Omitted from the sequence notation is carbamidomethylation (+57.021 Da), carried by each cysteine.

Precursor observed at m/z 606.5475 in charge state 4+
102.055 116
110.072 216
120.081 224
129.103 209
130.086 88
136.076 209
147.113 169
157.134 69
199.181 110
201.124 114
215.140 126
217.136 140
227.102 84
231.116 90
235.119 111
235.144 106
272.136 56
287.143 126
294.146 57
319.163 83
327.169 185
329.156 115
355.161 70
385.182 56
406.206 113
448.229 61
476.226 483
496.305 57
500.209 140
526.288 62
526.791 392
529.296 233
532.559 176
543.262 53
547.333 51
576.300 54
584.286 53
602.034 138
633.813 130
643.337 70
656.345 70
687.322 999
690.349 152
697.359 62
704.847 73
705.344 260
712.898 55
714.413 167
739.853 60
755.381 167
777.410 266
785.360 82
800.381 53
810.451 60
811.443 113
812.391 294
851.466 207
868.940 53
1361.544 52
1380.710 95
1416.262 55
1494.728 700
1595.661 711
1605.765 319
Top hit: GRDFPNIEDLDNWHGKPLGDK (0.99)
Modifications: none
Formula: C107H159N31O34
Calculated monoisotopic mass: 2422.1666 Da
Matched intensity: 51%
Cleavages seen: 14 of 20
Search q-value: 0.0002
From protein: transketolase (Tkt, Q9VHN7)
Protein positions: 247-267
Protein's organism: Drosophila melanogaster
Order taken from the database: G1-D3, N12-W13, G15-K16, P17-L18, G19-D20
Fragment ions: b6 687.322, y13 1494.728, b4 476.226, y14-H2O 1605.765, y14++ 812.391, y5 529.296, imm. F 120.081, imm. H 110.072, y1-H2O 129.103, y8 851.466, y1 147.113, y7 714.413, y12++ 690.349, y11++ 633.813, b5++ 287.143, imm. E 102.055, b3 329.156, y1-NH3 130.086, y3 319.163, a4 448.229, int RD 272.136, y10++ 576.300, y15++ 868.940

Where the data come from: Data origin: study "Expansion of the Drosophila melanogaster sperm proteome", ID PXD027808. The biological source of the sample is Drosophila melanogaster. Sample conditions: strain: w1118; material: sperm from seminal vesicles; time: 7 days old; medium: cornmeal medium. The digestion used trypsin. Mass spectrometer used: Q Exactive.